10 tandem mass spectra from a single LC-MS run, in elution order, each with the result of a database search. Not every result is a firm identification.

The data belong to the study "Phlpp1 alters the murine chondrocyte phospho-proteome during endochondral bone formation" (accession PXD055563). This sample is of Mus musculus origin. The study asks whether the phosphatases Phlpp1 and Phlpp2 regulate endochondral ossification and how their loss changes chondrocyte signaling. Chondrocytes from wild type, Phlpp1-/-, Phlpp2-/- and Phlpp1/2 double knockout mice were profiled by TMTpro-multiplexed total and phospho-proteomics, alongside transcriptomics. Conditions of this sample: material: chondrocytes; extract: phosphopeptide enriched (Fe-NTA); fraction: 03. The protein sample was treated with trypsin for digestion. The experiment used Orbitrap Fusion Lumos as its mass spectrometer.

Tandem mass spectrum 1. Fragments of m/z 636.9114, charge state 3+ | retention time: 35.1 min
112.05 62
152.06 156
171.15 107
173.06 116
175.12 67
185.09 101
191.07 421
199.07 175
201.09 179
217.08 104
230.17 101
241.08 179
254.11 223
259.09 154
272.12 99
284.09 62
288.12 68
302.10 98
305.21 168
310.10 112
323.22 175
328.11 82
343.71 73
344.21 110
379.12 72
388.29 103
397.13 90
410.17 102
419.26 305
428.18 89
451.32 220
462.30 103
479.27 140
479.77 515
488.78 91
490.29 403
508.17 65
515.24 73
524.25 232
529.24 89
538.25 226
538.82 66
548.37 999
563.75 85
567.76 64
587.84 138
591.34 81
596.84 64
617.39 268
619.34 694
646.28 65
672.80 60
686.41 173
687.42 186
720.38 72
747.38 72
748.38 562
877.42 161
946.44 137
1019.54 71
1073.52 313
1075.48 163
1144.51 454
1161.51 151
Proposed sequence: [TMTpro]-NAEEES[Phospho]ESEAEEGD
Probability: 98%
Protein: eIF5-mimic protein 2 (Bzw1, Q9CQC6) | Measured neutral mass: 1907.712 Da
Peak assignments:
- 173.06: y2-H2O
- 191.07: y2
- 288.12: internal-SEA
- 302.10: y3-H2O
- 305.21: cleaved tag
- 419.26: b1
- 462.30: a2
- 490.29: b2
- 591.34: a3
- 619.34: b3
- 720.38: a4
- 748.38: b4
- 877.42: b5
- 946.44: b6-H3PO4
- 1075.48: b7-H3PO4

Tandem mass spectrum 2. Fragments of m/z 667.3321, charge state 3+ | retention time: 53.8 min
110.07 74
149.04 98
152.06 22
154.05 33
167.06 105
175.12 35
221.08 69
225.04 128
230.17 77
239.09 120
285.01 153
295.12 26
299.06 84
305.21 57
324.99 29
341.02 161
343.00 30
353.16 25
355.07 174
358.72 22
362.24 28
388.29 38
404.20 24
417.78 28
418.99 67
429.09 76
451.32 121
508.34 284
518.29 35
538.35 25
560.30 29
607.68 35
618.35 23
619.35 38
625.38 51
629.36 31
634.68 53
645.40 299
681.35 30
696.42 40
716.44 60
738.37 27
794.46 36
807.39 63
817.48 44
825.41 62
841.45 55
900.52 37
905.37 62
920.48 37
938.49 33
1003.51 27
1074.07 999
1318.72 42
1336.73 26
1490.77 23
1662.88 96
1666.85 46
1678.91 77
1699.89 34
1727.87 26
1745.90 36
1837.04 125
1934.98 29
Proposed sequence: [TMTpro]-GSS[Phospho]YGSLM[Oxidation]TAHGK[TMTpro]
Probability: 50%
Alternative assignments: [TMTpro]-GS[Phospho]SYGSLM[Oxidation]TAHGK[TMTpro] 50%
The site of the modification is ambiguous.
Protein: Atrial natriuretic peptide receptor 2 (Npr2, Q6VVW5) | Measured neutral mass: 1998.974 Da
Peak assignments (best match):
- 110.07: immonium H
- 305.21: cleaved tag
- 358.72: y4 2+
- 362.24: b1
- 451.32: y1
- 508.34: y2
- 518.29: b3-H3PO4
- 645.40: y3
- 681.35: b4-H3PO4
- 716.44: y4
- 738.37: b5-H3PO4
- 817.48: y5
- 825.41: b6-H3PO4
- 900.52: y6-CH4SO
- 905.37: b6-H2O
- 938.49: b7-H3PO4

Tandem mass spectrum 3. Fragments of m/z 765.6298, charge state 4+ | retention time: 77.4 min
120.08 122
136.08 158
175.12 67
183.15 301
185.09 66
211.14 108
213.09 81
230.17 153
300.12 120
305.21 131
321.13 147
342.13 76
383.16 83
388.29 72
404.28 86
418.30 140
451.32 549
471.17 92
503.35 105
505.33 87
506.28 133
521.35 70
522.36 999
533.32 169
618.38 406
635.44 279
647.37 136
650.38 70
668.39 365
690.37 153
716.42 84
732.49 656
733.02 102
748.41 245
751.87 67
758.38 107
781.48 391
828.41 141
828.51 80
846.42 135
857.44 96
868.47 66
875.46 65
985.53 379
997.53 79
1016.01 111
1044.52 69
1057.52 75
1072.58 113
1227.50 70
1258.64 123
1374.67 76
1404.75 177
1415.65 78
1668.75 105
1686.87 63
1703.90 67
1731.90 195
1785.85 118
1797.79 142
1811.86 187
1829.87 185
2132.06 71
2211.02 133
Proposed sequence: [TMTpro]-LDNTPAS[Phospho]PPRS[Phospho]PTEPSDTPIAK[TMTpro]
Probability: 80%
Alternative assignments: [TMTpro]-LDNTPAS[Phospho]PPRSPTEPSDT[Phospho]PIAK[TMTpro] 5%
The site of the modification is ambiguous.
Protein: Transforming acidic coiled-coil-containing protein 2 (Tacc2, Q9JJG0) | Measured neutral mass: 3058.490 Da
Peak assignments (best match):
- 300.12: internal-PSD
- 305.21: cleaved tag
- 418.30: b1
- 451.32: y1
- 505.33: a2
- 522.36: y2
- 533.32: b2
- 635.44: y3
- 647.37: b3
- 732.49: y4
- 748.41: b4
- 751.87: b11-H3PO4 2+
- 985.53: b7-H3PO4
- 1829.87: b14-H3PO4

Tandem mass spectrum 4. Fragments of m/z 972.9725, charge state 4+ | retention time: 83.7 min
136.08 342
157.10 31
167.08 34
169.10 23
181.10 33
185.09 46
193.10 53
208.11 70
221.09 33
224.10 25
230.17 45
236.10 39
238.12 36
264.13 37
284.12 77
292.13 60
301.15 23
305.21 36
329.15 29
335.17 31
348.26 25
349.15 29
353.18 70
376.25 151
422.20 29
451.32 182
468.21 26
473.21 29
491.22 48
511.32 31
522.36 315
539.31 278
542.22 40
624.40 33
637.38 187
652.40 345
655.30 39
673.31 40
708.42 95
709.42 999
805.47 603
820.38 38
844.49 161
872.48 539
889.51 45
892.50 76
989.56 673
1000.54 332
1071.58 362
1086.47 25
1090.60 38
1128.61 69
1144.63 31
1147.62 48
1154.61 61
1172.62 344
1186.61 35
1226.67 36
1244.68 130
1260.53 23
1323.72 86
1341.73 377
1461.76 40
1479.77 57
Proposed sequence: [TMTpro]-AYLGYQATPSGSSGSLSTSSSSS[Phospho]PPGTPSPADAK[TMTpro]
Probability: 20%
Alternative assignments: [TMTpro]-AYLGYQATPS[Phospho]GSSGSLSTSSSSSPPGTPSPADAK[TMTpro] 10%; [TMTpro]-AYLGYQATPSGS[Phospho]SGSLSTSSSSSPPGTPSPADAK[TMTpro] 10%; [TMTpro]-AYLGYQATPSGSSGS[Phospho]LSTSSSSSPPGTPSPADAK[TMTpro] 10%; something else 50%
The site of the modification is ambiguous.
Measured neutral mass: 3887.861 Da
Peak assignments (best match):
- 136.08: immonium Y
- 157.10: internal-PS-CO
- 167.08: internal-PS-H2O
- 169.10: internal-PA
- 185.09: internal-PS
- 193.10: internal-GY-CO
- 221.09: internal-GY
- 264.13: internal-YQ-CO
- 284.12: internal-PAD
- 292.13: internal-YQ
- 301.15: internal-QAT
- 305.21: cleaved tag
- 329.15: internal-PSGS
- 348.26: a1
- 349.15: internal-GYQ
- 353.18: internal-PPGT
- 376.25: b1
- 451.32: y1
- 468.21: internal-PSPAD
- 511.32: a2
- 522.36: y2
- 539.31: b2
- 624.40: a3
- 637.38: y3
- 652.40: b3
- 708.42: y4
- 709.42: b4
- 805.47: y5
- 844.49: a5
- 872.48: b5
- 892.50: y6
- 989.56: y7
- 1000.54: b6
- 1071.58: b7
- 1090.60: y8
- 1144.63: a8
- 1147.62: y9
- 1154.61: b8-H2O
- 1172.62: b8
- 1226.67: y10-H2O
- 1244.68: y10
- 1323.72: y11-H2O
- 1341.73: y11

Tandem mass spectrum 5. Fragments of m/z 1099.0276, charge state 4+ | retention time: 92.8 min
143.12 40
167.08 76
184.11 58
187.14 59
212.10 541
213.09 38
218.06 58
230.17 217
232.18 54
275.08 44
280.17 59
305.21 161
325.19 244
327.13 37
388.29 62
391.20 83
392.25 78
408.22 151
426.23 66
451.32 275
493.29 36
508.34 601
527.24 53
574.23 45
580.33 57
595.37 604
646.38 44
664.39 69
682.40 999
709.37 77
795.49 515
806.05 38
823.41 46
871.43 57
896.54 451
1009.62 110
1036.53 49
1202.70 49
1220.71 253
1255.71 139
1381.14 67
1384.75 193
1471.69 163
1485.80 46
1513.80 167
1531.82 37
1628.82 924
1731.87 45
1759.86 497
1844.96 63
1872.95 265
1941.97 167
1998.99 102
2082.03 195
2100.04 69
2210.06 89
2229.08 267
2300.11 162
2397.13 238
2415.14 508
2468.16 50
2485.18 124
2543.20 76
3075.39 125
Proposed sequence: [TMTpro]-STSENK[TMTpro]EEDMLS[Phospho]GTEADAGC[Carbamidomethyl]GLSDPNLTLSSGK[TMTpro]
Probability: 75%
Alternative assignments: [TMTpro]-STSENK[TMTpro]EEDMLSGT[Phospho]EADAGC[Carbamidomethyl]GLSDPNLTLSSGK[TMTpro] 20%
The site of the modification is ambiguous.
Protein: Leucine-rich repeat-containing protein 47 (Lrrc47, Q505F5) | Measured neutral mass: 4392.081 Da
Peak assignments (best match):
- 184.11: internal-PN-CO
- 212.10: internal-PN
- 213.09: internal-DP
- 218.06: internal-GC[Carbamidomethyl]
- 275.08: internal-GC[Carbamidomethyl]G
- 305.21: cleaved tag
- 325.19: internal-PNL
- 327.13: internal-DPN
- 392.25: b1
- 426.23: internal-PNLT
- 451.32: y1
- 493.29: b2
- 508.34: y2
- 580.33: b3
- 595.37: y3
- 664.39: y4-H2O
- 682.40: y4
- 709.37: b4
- 795.49: y5
- 823.41: b5
- 871.43: b10-H2O 2+
- 896.54: y6
- 1009.62: y7
- 1202.70: y9-H2O
- 1220.71: y9
- 1255.71: b6
- 1384.75: b7
- 1485.80: a8
- 1513.80: b8
- 1628.82: b9
- 1731.87: a10
- 1759.86: b10
- 1844.96: a11
- 1872.95: b11
- 1941.97: b12-H3PO4
- 1998.99: b13-H3PO4
- 2100.04: b14-H3PO4
- 2229.08: b15-H3PO4
- 2300.11: b16-H3PO4
- 2415.14: b17-H3PO4
- 2543.20: b19-H3PO4
- 3075.39: b24-H3PO4

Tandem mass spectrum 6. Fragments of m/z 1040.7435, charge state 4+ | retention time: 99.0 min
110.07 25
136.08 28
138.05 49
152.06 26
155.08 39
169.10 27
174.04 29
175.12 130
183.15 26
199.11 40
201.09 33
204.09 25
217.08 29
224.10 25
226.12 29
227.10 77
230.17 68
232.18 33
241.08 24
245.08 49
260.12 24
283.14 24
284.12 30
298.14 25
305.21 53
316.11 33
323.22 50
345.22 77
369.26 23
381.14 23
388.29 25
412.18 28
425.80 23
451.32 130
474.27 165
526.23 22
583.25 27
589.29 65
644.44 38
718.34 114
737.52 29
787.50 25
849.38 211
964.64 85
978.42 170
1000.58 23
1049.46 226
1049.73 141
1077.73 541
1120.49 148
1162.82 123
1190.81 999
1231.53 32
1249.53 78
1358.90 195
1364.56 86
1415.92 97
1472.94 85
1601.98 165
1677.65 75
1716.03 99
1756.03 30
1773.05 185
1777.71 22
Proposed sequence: [TMTpro]-K[TMTpro]LGGLLPAGGENGPEATDVS[Phospho]DEDEAAEMEDEAVR
Probability: 85%
Alternative assignments: [TMTpro]-K[TMTpro]LGGLLPAGGENGPEAT[Phospho]DVSDEDEAAEMEDEAVR 10%
The site of the modification is ambiguous.
Protein: 1-phosphatidylinositol 4,5-bisphosphate phosphodiesterase delta-1 (Plcd1, Q8R3B1) | Measured neutral mass: 4158.945 Da
Peak assignments (best match):
- 155.08: internal-GP
- 169.10: internal-PA
- 175.12: y1
- 199.11: internal-PE-CO
- 201.09: internal-EA
- 217.08: internal-TD
- 226.12: internal-PAG
- 227.10: internal-PE
- 245.08: internal-DE
- 283.14: internal-PAGG
- 284.12: internal-GPE
- 298.14: internal-PEA
- 305.21: cleaved tag
- 316.11: internal-DEA
- 345.22: y3
- 369.26: b1 2+
- 412.18: internal-PAGGE
- 425.80: b2 2+
- 474.27: y4
- 526.23: internal-PAGGEN
- 589.29: y5
- 644.44: b7 2+
- 718.34: y6
- 737.52: b1
- 849.38: y7
- 964.64: b4
- 978.42: y8
- 1049.46: y9
- 1049.73: a5
- 1077.73: b5
- 1120.49: y10
- 1162.82: a6
- 1190.81: b6
- 1231.53: y11-H2O
- 1249.53: y11
- 1358.90: b8
- 1364.56: y12
- 1415.92: b9
- 1472.94: b10
- 1601.98: b11
- 1677.65: y15-H3PO4
- 1716.03: b12
- 1756.03: b13-NH3
- 1773.05: b13

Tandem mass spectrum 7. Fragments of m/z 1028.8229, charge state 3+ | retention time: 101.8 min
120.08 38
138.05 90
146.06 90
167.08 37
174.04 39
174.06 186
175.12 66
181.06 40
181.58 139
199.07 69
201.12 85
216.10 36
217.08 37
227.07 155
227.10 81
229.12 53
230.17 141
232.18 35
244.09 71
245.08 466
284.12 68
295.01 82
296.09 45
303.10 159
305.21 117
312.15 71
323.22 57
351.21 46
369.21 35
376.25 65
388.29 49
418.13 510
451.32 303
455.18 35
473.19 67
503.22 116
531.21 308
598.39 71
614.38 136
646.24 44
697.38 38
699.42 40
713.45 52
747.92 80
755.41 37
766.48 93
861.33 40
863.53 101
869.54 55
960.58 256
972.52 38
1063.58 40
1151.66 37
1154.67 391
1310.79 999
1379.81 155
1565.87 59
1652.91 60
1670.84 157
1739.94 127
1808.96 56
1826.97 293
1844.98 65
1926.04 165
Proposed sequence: [Acetyl]-MEDIDQSSLVSSSADS[Phospho]PPRPPPAFK[TMTpro]
Probability: 95%
Protein: Reticulon-4 (Rtn4, Q99P72) | Measured neutral mass: 3083.447 Da
Peak assignments:
- 120.08: immonium F
- 146.06: a1
- 174.06: b1
- 201.12: internal-SL
- 216.10: internal-QS
- 217.08: internal-ED-CO
- 227.07: internal-ED-H2O
- 229.12: internal-DI
- 244.09: internal-DQ
- 245.08: internal-ED
- 303.10: b2
- 305.21: cleaved tag
- 351.21: internal-PPR
- 418.13: b3
- 451.32: y1
- 473.19: internal-EDID
- 503.22: a4
- 531.21: b4
- 598.39: y2
- 646.24: b5
- 747.92: y11-H3PO4 2+
- 766.48: y4
- 861.33: b7
- 863.53: y5
- 960.58: y6
- 1063.58: y18-H3PO4 2+
- 1310.79: y9
- 1379.81: y10-H3PO4
- 1565.87: y12-H3PO4
- 1652.91: y13-H3PO4
- 1739.94: y14-H3PO4
- 1826.97: y15-H3PO4
- 1926.04: y16-H3PO4

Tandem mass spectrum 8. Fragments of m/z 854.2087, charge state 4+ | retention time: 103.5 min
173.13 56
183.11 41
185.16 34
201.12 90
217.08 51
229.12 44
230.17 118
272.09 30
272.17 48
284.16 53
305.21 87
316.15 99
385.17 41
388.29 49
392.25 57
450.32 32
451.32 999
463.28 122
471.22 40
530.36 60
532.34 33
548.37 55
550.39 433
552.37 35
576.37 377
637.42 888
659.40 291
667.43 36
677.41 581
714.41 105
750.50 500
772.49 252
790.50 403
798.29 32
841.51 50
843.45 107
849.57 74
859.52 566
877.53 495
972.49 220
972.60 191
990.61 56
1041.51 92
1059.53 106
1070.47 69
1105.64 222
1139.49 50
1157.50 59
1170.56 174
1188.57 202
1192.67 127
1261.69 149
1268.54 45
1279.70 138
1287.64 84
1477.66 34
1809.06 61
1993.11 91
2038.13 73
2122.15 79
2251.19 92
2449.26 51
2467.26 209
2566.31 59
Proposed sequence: [TMTpro]-SALTLSLDSSPK[TMTpro]S[Phospho]DEESEVISVK[TMTpro]
Probability: 80%
Alternative assignments: [TMTpro]-SALTLSLDSSPK[TMTpro]SDEES[Phospho]EVISVK[TMTpro] 15%
The site of the modification is ambiguous.
Protein: DNA excision repair protein ERCC-6-like (Ercc6l, Q8BHK9) | Measured neutral mass: 3412.806 Da
Peak assignments (best match):
- 173.13: internal-LS-CO
- 183.11: internal-LS-H2O
- 201.12: internal-LS
- 217.08: internal-ES
- 229.12: internal-LD
- 305.21: cleaved tag
- 316.15: internal-SLD
- 392.25: b1
- 451.32: y1
- 463.28: b2
- 530.36: internal-PK[TMTpro]
- 548.37: a3
- 550.39: y2
- 576.37: b3
- 637.42: y3
- 659.40: b4-H2O
- 677.41: b4
- 750.50: y4
- 772.49: b5-H2O
- 790.50: b5
- 849.57: y5
- 859.52: b6-H2O
- 877.53: b6
- 972.60: b7-H2O
- 990.61: b7
- 1070.47: internal-PK[TMTpro]S[Phospho]DEE
- 1105.64: b8
- 1192.67: b9
- 1261.69: b10-H2O
- 1279.70: b10
- 1809.06: b12
- 1993.11: b14-H3PO4
- 2122.15: b15-H3PO4
- 2251.19: b16-H3PO4
- 2467.26: b18-H3PO4

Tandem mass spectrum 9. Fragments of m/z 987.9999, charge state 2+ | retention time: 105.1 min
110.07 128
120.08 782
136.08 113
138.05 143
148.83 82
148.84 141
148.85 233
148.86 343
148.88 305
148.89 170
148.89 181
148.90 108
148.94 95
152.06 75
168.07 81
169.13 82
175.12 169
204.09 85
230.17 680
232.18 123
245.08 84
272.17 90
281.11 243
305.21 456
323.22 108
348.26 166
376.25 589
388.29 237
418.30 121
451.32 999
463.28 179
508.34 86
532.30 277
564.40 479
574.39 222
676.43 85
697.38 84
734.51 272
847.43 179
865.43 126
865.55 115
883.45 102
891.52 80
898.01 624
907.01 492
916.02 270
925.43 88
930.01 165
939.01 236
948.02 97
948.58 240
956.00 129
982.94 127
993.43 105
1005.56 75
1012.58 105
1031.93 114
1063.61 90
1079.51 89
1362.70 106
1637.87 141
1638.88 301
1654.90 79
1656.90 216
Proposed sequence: [TMTpro]-ASS[Phospho]FADM[Oxidation]MGILK[TMTpro]
Probability: 95%
Protein: Mitochondrial fission regulator 1-like (Mtfr1l, Q9CWE0) | Measured neutral mass: 1973.985 Da
Peak assignments:
- 120.08: immonium F
- 305.21: cleaved tag
- 348.26: a1
- 376.25: b1
- 451.32: y1
- 463.28: b2
- 532.30: b3-H3PO4
- 564.40: y2
- 734.51: y4
- 865.43: b6-H3PO4
- 865.55: y5
- 939.01: p-H3PO4 2+
- 948.58: y6-CH4SO
- 956.00: p-CH4SO 2+
- 1012.58: y6
- 1063.61: y7-CH4SO

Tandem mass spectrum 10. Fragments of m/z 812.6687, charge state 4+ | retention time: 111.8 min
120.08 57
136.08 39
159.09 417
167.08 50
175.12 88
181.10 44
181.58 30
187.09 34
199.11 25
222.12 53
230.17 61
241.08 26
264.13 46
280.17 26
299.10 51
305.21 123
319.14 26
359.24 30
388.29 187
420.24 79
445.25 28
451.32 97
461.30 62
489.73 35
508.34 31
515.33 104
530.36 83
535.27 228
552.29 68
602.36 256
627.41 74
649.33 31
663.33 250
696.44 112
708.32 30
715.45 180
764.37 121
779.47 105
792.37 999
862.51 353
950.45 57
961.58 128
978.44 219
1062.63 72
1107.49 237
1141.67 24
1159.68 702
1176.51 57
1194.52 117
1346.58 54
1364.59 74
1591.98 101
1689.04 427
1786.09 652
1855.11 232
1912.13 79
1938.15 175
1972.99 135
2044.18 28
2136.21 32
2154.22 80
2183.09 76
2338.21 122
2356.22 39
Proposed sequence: [TMTpro]-DDQEWESTS[Phospho]PPK[TMTpro]PTVFISGVIAR
Probability: 95%
Protein: Death-associated protein 1 (Dap, Q91XC8) | Measured neutral mass: 3246.646 Da
Peak assignments:
- 120.08: immonium F
- 159.09: immonium W
- 175.12: y1
- 181.10: internal-PT-H2O
- 199.11: internal-PT
- 305.21: cleaved tag
- 359.24: y3
- 420.24: b1
- 445.25: internal-PTVF
- 515.33: y5
- 530.36: internal-PK[TMTpro]
- 535.27: b2
- 602.36: y6
- 627.41: internal-PPK[TMTpro]
- 663.33: b3
- 715.45: y7
- 764.37: a4
- 792.37: b4
- 862.51: y8
- 950.45: a5
- 961.58: y9
- 978.44: b5
- 1062.63: y10
- 1107.49: b6
- 1141.67: y11-H2O
- 1159.68: y11
- 1176.51: b7-H2O
- 1194.52: b7
- 1364.59: b9-H3PO4
- 1591.98: y12
- 1689.04: y13
- 1786.09: y14
- 1855.11: y15-H3PO4